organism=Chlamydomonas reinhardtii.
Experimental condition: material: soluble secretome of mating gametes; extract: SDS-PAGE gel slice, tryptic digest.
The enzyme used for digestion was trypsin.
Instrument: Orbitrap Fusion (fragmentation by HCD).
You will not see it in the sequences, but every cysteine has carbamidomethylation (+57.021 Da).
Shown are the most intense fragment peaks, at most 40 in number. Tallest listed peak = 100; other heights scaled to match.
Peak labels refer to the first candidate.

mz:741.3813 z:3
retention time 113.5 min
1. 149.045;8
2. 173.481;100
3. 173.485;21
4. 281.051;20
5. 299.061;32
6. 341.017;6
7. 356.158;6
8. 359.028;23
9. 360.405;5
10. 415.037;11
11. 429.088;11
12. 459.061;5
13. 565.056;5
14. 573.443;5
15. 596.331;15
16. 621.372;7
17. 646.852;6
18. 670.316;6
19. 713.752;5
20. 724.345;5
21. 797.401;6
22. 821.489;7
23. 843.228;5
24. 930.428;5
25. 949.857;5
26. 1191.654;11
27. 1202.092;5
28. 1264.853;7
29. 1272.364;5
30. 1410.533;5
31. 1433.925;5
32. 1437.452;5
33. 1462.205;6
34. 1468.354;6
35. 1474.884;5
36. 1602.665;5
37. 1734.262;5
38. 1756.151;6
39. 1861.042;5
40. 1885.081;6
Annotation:
m/z 621.372: y5
m/z 821.489: y7 +SL
m/z 1191.654: y10 +PCL
m/z 596.331: y10 2+
m/z 646.852: y11 2+ +T
m/z 670.316: b7
m/z 930.428: b9 +PY
Rank 1: TNPSGNVPYTPCLSLLYGLR (0.90)
Mods: only the fixed ones | Formula: C99H156N26O30S | Explained intensity: 14% | Bond coverage: 5 of 19 | Neutral mass: 2221.122 Da | Stretches of unproven order: T1-V7, P8-Y9, P11-L13, S14-L15, L16-R20